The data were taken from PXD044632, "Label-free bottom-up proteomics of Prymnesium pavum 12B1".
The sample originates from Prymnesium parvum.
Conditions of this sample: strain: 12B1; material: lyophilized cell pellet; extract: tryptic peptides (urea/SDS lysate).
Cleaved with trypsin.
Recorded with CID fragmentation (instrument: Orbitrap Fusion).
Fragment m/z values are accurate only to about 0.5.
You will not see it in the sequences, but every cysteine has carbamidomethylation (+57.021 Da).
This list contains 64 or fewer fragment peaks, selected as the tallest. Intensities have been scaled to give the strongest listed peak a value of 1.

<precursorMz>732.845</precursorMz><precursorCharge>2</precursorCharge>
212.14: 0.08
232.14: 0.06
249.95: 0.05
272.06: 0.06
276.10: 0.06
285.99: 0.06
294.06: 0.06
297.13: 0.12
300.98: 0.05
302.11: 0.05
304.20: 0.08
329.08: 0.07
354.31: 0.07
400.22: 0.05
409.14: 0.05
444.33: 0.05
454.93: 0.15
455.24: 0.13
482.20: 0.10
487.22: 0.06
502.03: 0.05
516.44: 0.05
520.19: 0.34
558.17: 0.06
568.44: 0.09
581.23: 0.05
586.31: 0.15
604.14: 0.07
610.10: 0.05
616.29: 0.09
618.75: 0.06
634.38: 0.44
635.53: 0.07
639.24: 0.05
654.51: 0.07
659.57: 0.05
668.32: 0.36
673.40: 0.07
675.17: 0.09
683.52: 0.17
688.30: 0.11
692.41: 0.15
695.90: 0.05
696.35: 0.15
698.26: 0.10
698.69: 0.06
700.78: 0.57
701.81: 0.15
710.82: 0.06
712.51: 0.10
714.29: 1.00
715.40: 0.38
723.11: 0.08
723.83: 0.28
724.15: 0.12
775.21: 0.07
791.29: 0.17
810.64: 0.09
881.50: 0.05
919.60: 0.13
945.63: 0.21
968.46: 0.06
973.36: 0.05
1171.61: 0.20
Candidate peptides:
#1 RFTDATVQHDM[+15.9949]K: high, 99%
PTMs: oxidation on M11
Formula: C61H97N19O21S
Monoisotopic mass: 1463.6827 Da
Backbone bonds with an ion: 7 of 11
From protein: Uncharacterized protein (AB1Y20_014575, A0AB34IES0)
Organism: Prymnesium parvum
Labelled peaks: 294.06 y2; 304.20 b2; 409.14 y3; 520.19 b4; 586.31 b10^2+; 692.41 b6; 723.83 parent-H2O^2+; 791.29 b7; 919.60 b8; 945.63 y8; 1171.61 b10